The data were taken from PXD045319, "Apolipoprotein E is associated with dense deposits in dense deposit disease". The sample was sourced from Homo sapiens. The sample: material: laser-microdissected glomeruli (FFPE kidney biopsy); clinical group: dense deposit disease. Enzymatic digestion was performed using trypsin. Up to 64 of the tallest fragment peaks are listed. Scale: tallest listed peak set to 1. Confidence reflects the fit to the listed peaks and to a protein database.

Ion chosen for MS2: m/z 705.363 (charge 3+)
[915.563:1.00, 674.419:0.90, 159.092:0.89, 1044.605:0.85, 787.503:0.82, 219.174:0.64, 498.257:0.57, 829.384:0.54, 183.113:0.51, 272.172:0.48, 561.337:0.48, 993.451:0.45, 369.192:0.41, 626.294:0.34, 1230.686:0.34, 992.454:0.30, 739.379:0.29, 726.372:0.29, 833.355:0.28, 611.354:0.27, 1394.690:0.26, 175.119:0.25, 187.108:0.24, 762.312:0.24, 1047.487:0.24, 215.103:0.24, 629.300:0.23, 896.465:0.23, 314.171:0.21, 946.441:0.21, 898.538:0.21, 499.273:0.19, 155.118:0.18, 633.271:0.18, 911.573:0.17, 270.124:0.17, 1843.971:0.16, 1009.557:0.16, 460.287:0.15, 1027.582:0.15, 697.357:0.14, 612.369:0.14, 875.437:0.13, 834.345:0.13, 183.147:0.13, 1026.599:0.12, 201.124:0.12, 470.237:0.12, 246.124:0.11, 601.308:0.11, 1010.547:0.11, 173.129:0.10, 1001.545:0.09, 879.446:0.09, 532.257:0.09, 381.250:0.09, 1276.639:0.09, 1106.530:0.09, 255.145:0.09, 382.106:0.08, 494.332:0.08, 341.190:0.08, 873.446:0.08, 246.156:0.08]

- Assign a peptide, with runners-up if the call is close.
  SAGWNIPIGLLYCDLPEPR (99%)

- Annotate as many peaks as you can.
    175.119 y1
  272.172 y2
  611.354 y5
  726.372 y6
  829.384 y7
  992.454 y8
  629.300 b6
  896.465 b9
  1009.557 b10
  255.145 y2-NH3
  601.308 y10-NH3^2
  879.446 b9-NH3
  381.250 internal IPIG
  382.106 internal YCD
  494.332 internal PIGLL
  159.092 imm(W)

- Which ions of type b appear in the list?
  b6, b9 and b10.

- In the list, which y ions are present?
  y1, y2, y5, y6, y7 and y8.

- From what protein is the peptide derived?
  Serotransferrin (TF, P02787), residues 144 to 162.